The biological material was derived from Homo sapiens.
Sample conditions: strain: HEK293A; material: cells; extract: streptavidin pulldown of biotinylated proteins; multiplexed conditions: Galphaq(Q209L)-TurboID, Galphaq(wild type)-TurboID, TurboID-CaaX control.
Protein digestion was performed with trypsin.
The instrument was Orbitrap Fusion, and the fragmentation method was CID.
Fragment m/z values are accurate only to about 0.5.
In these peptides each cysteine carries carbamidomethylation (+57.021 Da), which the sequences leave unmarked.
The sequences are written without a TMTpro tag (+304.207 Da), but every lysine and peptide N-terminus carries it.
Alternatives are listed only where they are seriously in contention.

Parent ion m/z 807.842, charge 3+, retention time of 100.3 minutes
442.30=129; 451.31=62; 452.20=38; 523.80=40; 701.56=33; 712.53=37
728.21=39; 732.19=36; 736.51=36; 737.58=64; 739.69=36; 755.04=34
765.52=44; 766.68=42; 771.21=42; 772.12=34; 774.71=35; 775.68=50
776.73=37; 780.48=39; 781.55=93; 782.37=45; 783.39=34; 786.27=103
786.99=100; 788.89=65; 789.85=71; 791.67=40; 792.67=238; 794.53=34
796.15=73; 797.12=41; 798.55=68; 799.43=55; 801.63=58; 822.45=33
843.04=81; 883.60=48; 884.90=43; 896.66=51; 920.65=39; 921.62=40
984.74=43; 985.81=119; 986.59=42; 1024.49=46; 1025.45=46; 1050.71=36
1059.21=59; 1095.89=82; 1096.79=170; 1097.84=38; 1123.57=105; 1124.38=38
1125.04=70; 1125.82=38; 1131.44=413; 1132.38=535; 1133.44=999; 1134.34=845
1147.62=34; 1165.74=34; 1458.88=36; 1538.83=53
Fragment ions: y1 +K 451.31, y2 +K 883.60, y2++ 442.30, y8++ 786.27, y9++ +L 843.04, b1 +K 737.58, b5 1147.62, b7++ +FE 712.53, b8 +D 1538.83, b9++ +K 985.81
Hits:
* KLPVTFEDKK | fairly high, 90%
Modifications: only the fixed ones | Calculated mass: 2420.5149 Da | Share of listed intensity explained: 12% | Backbone bonds with an ion: 6 of 9 | Protein match: Intersectin-1 (ITSN1, Q15811) | Taxon: Homo sapiens | Order not shown by the fragments: P3-T5, F6-E7